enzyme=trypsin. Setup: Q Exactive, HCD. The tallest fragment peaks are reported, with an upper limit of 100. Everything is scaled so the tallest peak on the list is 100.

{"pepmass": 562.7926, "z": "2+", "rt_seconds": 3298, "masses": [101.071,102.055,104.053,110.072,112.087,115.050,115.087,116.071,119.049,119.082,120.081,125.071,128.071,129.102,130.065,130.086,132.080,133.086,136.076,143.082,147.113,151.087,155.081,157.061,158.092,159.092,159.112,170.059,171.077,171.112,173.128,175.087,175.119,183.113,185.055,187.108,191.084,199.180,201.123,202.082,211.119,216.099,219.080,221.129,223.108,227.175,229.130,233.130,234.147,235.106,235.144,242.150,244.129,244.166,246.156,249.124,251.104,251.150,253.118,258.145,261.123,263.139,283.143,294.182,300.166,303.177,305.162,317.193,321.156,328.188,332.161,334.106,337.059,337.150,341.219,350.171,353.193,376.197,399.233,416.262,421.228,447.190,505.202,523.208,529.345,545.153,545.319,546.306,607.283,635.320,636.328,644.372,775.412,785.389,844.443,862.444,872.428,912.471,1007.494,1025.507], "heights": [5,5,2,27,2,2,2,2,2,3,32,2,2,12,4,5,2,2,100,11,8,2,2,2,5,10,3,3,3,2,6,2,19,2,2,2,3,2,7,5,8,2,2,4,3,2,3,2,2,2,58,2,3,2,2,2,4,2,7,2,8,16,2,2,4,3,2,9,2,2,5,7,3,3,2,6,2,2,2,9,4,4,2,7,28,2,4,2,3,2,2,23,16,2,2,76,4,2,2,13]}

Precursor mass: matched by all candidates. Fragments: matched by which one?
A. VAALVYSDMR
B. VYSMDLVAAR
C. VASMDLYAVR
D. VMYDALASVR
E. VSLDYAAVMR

B, which is VYSMDLVAAR.

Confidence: 0.99
Peak assignments: y1 (175.119) | y2 (246.156) | y3 (317.193) | y4 (416.262) | y5 (529.345) | y6 (644.372) | y7 (775.412) | y8 (862.444) | y9 (1025.507) | b2 (263.139) | b3 (350.171) | y1-NH3 (158.092) | y2-NH3 (229.130) | y3-NH3 (300.166) | y4-NH3 (399.233) | y9-H2O (1007.494) | b3-H2O (332.161) | a2 (235.144) | internal AA-CO (115.087) | internal AA (143.082) | internal VA (171.112) | internal SM-CO (191.084) | internal SM (219.080) | internal YS-CO (223.108) | internal VAA (242.150) | internal YS (251.104) | internal DLV (328.188) | internal SMD (334.106) | internal SMDL (447.190) | imm M (104.053) | imm R-NH3 (112.087) | imm Y (136.076)